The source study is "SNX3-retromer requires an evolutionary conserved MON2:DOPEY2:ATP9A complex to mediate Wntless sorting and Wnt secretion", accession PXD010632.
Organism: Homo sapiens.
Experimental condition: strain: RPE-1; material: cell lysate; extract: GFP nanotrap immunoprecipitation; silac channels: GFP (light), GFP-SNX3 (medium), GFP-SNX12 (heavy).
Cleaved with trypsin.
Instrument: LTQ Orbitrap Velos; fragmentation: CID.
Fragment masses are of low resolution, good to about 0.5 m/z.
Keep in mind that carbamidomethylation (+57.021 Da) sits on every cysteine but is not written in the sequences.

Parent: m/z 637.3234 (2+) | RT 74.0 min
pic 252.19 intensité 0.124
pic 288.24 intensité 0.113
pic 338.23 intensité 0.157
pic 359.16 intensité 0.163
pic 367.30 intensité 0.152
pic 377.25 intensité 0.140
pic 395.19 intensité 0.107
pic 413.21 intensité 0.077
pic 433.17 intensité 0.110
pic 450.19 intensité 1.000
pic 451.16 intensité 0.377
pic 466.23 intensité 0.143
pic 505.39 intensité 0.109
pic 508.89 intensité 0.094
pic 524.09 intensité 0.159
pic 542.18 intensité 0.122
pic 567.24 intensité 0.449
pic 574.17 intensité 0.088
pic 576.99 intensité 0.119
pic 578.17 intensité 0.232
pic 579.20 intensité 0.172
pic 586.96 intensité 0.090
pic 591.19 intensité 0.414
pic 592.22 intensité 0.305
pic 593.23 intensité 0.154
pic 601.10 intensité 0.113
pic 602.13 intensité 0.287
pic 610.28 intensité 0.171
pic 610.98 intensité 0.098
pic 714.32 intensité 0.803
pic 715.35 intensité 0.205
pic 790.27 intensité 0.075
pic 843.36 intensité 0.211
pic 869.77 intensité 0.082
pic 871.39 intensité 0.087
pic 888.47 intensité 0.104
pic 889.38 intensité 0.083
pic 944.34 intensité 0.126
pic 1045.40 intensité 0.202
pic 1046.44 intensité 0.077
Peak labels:
| m/z | ion |
|---|---|
| 252.19 | y2 |
| 413.21 | b4-H2O |
| 466.23 | y4 |
| 542.18 | b5-H2O |
| 567.24 | y5 |
| 714.32 | y6 |
| 715.35 | y6 isotope |
| 790.27 | b7-H2O |
| 843.36 | y7 |
| 944.34 | y8 |
| 1045.40 | y9 |
| 1046.44 | y9 isotope |
Best hit: EVTTEFTVDAR(+6) (very high)
Modifications: a heavy SILAC label on R11
Error: +2.3 ppm
Explained intensity: 33%
Source protein: Filamin-C (FLNC, Q14315)
Residues: 1268-1278
Organism: Homo sapiens
Observed mass: 1272.632 Da